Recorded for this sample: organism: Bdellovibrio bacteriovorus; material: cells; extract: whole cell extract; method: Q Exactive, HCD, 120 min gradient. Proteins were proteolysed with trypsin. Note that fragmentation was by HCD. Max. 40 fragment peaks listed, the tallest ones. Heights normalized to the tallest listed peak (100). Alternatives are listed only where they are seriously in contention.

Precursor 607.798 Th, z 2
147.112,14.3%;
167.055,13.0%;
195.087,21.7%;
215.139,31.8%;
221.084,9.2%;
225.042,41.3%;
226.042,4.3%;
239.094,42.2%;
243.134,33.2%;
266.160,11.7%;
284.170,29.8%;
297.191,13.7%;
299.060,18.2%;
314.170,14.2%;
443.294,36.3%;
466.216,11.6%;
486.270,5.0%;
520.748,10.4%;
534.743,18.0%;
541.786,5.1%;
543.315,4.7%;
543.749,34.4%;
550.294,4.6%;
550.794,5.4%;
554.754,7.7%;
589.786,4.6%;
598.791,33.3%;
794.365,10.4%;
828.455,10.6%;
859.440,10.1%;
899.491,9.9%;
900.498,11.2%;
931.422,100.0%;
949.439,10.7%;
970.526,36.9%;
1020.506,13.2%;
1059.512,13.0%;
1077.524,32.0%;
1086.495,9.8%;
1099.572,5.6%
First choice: HGAQVTVTDHK + a sodium ion in place of a proton (+21.982 Da) (site open)
Assignment confidence: 40%
Other candidates: none of these (confidence 60%)
Marked peaks:
147.112,14.3% = y1;
167.055,13.0% = n/a;
195.087,21.7% = b2;
215.139,31.8% = n/a;
221.084,9.2% = n/a;
225.042,41.3% = n/a;
226.042,4.3% = n/a;
239.094,42.2% = n/a;
243.134,33.2% = n/a;
266.160,11.7% = y2-H2O;
284.170,29.8% = y2;
297.191,13.7% = n/a;
299.060,18.2% = n/a;
314.170,14.2% = n/a;
443.294,36.3% = n/a;
466.216,11.6% = b9(2+);
486.270,5.0% = n/a;
520.748,10.4% = n/a;
534.743,18.0% = b10(2+);
541.786,5.1% = n/a;
543.315,4.7% = n/a;
543.749,34.4% = n/a;
550.294,4.6% = n/a;
550.794,5.4% = n/a;
554.754,7.7% = n/a;
589.786,4.6% = n/a;
598.791,33.3% = precursor-H2O(2+);
794.365,10.4% = n/a;
828.455,10.6% = n/a;
859.440,10.1% = n/a;
899.491,9.9% = n/a;
900.498,11.2% = n/a;
931.422,100.0% = b9;
949.439,10.7% = n/a;
970.526,36.9% = n/a;
1020.506,13.2% = y9;
1059.512,13.0% = y10-H2O;
1077.524,32.0% = y10;
1086.495,9.8% = n/a;
1099.572,5.6% = n/a